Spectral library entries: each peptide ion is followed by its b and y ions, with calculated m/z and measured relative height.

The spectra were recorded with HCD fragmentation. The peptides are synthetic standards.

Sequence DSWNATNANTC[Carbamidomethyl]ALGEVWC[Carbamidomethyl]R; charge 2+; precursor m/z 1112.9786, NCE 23
1651.732 [145] = y14
1550.684 [217] = y13
1436.641 [181] = y12
1419.596 [84] = b13
1365.604 [422] = y11
1306.512 [48] = b12
1251.561 [313] = y10
1150.513 [253] = y9
1075.444 [120] = b10
1011.949 [193] = y17 2+
990.483 [253] = y8
974.396 [72] = b9
919.445 [422] = y7
918.909 [133] = y16 2+
861.888 [48] = y15 2+
860.353 [446] = b8
806.361 [964] = y6
789.316 [133] = b7
749.340 [169] = y5
675.273 [229] = b6
620.297 [518] = y4
574.226 [289] = b5
521.229 [1000] = y3
503.188 [72] = b4
335.150 [385] = y2
175.119 [193] = y1

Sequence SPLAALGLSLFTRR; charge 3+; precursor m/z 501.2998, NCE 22
707.930 [62] = y13 2+
659.404 [875] = y12 2+
602.862 [1000] = y11 2+
567.343 [656] = y10 2+
553.334 [31] = b6
531.825 [188] = y9 2+
475.283 [188] = y8 2+
369.213 [125] = b4
298.176 [156] = b3
185.092 [188] = b2

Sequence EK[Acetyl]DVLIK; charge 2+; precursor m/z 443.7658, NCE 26
757.482 [80] = y6
627.335 [70] = b5
587.376 [1000] = y5
514.251 [80] = b4
472.349 [230] = y4
415.182 [50] = b3
379.245 [80] = y6 2+
373.281 [760] = y3
300.155 [90] = b2
260.197 [810] = y2
147.113 [820] = y1